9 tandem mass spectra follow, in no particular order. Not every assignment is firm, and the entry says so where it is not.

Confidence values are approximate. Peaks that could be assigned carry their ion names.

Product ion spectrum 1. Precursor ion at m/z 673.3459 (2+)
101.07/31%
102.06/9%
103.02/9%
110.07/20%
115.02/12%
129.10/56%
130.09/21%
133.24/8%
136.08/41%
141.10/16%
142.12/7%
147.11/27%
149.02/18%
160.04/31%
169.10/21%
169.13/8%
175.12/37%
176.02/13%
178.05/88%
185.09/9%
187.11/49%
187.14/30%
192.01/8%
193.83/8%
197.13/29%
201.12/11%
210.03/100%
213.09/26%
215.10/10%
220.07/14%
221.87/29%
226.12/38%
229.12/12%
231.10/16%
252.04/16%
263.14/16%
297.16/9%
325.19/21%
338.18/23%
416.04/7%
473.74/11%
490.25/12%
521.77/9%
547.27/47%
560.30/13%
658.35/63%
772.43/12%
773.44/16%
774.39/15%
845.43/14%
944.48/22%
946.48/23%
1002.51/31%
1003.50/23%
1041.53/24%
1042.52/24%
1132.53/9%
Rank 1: unassigned

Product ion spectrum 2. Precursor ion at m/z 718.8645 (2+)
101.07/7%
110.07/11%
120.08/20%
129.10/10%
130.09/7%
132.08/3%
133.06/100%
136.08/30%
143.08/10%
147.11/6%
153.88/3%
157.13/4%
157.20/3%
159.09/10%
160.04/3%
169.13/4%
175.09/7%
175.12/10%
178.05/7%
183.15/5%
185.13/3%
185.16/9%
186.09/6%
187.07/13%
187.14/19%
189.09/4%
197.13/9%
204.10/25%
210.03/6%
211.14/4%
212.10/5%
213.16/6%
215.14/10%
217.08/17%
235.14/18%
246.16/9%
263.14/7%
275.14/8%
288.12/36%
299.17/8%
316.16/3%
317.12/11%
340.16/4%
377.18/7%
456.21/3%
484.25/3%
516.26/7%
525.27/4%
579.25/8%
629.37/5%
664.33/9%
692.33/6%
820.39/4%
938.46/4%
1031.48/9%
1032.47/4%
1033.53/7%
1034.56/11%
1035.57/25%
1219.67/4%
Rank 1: unidentified

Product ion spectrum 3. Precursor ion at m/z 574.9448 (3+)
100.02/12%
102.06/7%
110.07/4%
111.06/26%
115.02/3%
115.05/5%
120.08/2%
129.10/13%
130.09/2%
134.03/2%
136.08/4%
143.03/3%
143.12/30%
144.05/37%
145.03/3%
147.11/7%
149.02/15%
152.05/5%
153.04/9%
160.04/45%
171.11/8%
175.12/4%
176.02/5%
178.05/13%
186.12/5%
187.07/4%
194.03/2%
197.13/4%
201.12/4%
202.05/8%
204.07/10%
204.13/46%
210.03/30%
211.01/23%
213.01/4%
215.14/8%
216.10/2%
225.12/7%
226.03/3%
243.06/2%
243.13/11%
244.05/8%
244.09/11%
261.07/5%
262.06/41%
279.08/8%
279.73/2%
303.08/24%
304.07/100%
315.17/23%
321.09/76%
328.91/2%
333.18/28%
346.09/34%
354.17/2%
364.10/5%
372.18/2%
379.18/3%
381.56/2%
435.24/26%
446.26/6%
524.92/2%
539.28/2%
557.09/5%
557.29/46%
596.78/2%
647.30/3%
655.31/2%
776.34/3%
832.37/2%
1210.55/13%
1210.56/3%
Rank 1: not identified

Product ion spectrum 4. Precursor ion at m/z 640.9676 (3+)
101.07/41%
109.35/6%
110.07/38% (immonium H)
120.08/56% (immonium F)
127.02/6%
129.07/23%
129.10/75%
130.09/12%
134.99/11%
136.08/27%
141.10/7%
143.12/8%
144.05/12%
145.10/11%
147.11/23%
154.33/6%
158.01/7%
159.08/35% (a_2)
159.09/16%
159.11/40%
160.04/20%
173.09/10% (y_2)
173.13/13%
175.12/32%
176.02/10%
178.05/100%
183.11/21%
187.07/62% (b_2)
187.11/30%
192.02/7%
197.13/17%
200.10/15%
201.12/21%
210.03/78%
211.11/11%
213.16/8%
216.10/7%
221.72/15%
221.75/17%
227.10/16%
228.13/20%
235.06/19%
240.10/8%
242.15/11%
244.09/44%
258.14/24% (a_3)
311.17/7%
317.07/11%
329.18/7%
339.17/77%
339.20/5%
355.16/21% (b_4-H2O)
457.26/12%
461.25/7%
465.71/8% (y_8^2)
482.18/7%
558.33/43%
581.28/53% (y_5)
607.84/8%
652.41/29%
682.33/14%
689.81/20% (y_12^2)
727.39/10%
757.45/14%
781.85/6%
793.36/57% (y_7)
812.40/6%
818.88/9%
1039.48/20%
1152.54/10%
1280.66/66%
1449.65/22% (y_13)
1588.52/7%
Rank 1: DAVSVAVSDFHPDHRDPG
Confidence: probable, 85%
Other possibilities: something unlisted (outside chance, 15%)
Chemical formula: C82H121N25O29
Calculated monoisotopic mass: 1919.8762 Da

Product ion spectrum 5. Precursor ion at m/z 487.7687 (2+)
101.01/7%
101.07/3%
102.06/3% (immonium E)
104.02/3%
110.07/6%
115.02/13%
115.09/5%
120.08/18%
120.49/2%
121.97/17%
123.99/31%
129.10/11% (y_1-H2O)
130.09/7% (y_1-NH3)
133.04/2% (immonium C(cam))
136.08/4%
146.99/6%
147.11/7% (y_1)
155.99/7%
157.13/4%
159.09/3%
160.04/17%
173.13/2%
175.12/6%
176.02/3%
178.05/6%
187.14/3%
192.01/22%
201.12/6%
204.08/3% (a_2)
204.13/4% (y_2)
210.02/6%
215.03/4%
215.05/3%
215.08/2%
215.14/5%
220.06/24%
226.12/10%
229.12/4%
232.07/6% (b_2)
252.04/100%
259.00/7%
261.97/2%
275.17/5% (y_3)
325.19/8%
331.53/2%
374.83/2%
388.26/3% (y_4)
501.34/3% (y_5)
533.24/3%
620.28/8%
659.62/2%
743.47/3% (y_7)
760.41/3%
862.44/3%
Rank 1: AC(+57.02)ELLLAGK
Confidence: probable, 90%
Chemical formula: C42H75N11O13S
Calculated monoisotopic mass: 973.5267 Da

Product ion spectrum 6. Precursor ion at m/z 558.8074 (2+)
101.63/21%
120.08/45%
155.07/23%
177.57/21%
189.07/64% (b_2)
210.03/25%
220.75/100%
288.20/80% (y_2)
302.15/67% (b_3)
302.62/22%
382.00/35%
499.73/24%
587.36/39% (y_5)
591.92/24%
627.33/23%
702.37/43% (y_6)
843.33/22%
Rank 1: MGLIDIADLR
Confidence: probable, 95%
Chemical formula: C48H85N13O15S
Calculated monoisotopic mass: 1115.6009 Da

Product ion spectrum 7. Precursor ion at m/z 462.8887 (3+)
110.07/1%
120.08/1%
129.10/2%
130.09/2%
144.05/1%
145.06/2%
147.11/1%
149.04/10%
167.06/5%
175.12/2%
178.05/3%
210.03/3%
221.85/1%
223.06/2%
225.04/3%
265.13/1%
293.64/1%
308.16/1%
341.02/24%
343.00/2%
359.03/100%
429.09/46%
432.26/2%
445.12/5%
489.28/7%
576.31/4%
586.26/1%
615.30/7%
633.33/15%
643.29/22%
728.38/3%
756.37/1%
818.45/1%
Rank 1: unassigned

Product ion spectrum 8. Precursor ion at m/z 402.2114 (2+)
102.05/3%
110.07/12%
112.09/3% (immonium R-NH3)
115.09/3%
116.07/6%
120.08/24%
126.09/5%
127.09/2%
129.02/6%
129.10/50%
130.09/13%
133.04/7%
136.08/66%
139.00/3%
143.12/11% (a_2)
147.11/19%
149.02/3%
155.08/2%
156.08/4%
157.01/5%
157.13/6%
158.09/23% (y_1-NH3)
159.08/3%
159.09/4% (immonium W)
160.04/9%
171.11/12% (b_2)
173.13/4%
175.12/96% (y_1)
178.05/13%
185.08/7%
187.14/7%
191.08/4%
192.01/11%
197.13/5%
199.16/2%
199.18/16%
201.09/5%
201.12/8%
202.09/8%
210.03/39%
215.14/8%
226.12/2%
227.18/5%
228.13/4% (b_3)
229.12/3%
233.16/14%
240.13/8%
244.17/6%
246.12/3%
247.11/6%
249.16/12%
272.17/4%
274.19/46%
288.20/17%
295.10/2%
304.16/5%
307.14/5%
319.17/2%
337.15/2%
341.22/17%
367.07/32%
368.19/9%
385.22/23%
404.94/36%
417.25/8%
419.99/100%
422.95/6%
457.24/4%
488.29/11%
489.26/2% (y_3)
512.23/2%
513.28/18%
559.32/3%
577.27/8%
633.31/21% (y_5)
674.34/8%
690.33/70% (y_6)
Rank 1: LGGSWQR
Confidence: uncertain, 45%
Other possibilities: something unlisted (uncertain, 55%)

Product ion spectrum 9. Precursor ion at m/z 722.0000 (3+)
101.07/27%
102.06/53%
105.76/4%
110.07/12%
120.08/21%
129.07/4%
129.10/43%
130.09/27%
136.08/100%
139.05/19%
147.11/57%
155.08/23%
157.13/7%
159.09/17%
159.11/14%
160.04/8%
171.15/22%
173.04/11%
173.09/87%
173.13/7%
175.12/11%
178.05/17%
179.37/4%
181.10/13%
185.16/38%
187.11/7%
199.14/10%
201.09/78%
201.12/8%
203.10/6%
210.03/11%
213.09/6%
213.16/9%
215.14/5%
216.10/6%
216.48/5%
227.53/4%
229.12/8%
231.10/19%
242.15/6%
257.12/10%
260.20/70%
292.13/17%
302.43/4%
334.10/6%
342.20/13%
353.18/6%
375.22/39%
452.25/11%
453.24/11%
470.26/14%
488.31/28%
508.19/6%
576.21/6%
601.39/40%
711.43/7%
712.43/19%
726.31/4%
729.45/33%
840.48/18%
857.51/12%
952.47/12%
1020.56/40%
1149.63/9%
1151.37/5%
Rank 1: unknown

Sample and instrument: Protease used: trypsin. Source instrument: Orbitrap Fusion. Charge deconvolution was applied to those fragments whose charge was readable.